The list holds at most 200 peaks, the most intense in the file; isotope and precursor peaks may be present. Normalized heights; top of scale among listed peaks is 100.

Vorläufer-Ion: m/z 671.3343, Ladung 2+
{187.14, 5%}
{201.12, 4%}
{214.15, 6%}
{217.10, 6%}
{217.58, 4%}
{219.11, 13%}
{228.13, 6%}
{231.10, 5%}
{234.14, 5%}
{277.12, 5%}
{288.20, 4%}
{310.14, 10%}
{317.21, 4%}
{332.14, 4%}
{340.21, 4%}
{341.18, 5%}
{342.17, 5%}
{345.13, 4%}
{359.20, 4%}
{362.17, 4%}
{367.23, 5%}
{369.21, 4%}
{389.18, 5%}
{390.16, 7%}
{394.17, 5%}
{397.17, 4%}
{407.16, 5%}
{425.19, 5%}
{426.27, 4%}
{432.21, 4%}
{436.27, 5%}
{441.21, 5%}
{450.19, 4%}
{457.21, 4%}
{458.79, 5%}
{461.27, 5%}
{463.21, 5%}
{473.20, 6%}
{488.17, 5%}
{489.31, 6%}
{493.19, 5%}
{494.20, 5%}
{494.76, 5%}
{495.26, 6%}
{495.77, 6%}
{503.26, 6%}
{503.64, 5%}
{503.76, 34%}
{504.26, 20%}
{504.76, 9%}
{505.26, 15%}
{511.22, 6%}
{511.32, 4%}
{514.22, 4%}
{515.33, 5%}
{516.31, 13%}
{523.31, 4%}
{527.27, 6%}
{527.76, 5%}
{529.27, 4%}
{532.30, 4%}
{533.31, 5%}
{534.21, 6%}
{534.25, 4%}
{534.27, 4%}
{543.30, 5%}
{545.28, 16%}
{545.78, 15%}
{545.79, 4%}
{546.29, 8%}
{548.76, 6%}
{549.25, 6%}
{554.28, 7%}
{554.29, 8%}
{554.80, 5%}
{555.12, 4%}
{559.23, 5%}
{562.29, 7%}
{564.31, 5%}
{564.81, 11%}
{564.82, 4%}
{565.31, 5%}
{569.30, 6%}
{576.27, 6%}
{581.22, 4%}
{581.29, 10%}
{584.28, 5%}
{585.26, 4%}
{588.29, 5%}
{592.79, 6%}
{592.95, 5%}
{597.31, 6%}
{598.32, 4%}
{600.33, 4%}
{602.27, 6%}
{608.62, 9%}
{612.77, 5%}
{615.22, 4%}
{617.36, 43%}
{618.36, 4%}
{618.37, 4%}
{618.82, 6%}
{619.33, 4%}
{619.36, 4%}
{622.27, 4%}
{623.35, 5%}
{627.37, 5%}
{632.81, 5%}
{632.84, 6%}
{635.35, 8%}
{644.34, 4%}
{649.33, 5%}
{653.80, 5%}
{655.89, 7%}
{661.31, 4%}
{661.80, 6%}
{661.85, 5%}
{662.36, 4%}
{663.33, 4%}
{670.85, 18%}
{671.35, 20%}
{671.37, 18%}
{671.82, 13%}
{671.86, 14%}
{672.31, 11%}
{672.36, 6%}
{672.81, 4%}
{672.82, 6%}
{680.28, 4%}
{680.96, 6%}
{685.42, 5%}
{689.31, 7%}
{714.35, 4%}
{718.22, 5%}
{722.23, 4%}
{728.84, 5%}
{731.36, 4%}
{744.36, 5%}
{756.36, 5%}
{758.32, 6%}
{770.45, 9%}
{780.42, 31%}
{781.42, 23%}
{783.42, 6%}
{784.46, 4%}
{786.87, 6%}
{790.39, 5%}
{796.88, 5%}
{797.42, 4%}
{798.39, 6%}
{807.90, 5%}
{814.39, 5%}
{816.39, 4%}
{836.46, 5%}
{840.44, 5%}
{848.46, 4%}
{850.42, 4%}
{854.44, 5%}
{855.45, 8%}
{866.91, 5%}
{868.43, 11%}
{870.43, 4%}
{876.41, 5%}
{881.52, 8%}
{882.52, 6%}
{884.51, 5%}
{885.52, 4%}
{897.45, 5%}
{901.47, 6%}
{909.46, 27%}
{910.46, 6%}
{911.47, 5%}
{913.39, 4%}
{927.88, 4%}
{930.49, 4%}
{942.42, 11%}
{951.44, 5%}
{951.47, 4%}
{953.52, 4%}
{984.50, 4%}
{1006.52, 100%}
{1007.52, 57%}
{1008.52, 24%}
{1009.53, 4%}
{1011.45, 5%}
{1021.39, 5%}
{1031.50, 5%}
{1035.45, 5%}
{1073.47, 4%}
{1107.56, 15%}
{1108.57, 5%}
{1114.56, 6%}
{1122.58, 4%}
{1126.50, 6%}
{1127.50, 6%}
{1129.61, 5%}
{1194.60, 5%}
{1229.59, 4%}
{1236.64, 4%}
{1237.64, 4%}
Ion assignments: 217.10 = b2-H2O, 494.76 = y8-H2O++, 495.26 = y8-H2O++ isotope, 495.77 = y8-H2O++ 2nd isotope, 503.76 = y8++, 504.26 = y8++ isotope, 504.76 = y8++ 2nd isotope, 545.28 = y9-H2O++, 545.78 = y9-H2O++ isotope, 554.29 = y9++, 554.80 = y9++ isotope, 600.33 = y5-NH3, 617.36 = y5, 780.42 = y6, 781.42 = y6 isotope, 909.46 = y7, 910.46 = y7 isotope, 911.47 = y7 2nd isotope, 1006.52 = y8, 1007.52 = y8 isotope, 1008.52 = y8 2nd isotope, 1009.53 = y8 3rd isotope, 1107.56 = y9, 1108.57 = y9 isotope, 1194.60 = y10
Possible peptides:
1) FSTPEYTVELR, probability 99%
PTMs: none
Precursor mass error: -5.4 ppm
Matched intensity: 33%
Bond coverage: 6 of 10
From protein: Rho GTPase-activating protein 27 (ARHGAP27, Q6ZUM4)
Protein positions: 552-562
Neutral mass: 1340.654 Da
Stretches of unproven order: T7-R11

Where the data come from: Organism of origin: Homo sapiens. Conditions of this sample: material: esophagogastric junction tissue. The proteins had been digested by trypsin. MS instrument: autoflex.